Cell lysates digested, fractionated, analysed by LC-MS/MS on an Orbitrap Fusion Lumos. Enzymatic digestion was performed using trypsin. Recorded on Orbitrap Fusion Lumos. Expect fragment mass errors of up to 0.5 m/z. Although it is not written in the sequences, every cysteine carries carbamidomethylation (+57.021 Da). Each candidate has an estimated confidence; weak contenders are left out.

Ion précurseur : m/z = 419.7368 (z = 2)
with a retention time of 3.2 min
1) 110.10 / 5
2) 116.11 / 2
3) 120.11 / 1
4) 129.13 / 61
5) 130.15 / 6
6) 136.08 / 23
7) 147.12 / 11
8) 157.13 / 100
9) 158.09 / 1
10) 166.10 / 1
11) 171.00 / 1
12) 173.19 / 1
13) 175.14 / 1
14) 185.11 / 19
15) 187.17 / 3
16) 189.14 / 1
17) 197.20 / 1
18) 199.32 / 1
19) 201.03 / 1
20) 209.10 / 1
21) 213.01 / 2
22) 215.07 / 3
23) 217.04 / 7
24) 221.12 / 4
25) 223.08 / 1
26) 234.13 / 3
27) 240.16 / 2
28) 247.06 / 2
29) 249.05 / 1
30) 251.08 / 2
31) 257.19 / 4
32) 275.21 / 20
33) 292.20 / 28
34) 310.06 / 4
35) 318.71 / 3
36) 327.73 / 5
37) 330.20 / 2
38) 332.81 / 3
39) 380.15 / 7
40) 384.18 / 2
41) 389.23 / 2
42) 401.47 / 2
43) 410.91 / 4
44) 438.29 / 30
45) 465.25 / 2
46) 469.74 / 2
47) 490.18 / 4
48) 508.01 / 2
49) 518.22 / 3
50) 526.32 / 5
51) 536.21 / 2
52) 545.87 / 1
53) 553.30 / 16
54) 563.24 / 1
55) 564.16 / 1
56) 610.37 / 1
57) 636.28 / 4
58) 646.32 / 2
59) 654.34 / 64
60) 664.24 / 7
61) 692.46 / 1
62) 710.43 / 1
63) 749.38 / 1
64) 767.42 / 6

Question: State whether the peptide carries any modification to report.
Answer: The answer is no.

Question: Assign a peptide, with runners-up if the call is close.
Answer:
1) ALTDYKK, 0.99

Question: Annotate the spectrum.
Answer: 129.13 = y1-H2O | 136.08 = imm Y | 147.12 = y1 | 157.13 = a2 | 185.11 = b2 | 257.19 = y2-H2O | 275.21 = y2 | 327.73 = y5++ | 410.91 = prec-H2O++ | 438.29 = y3 | 553.30 = y4 | 636.28 = y5-H2O | 654.34 = y5 | 767.42 = y6

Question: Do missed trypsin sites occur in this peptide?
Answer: 1 missed: after K6.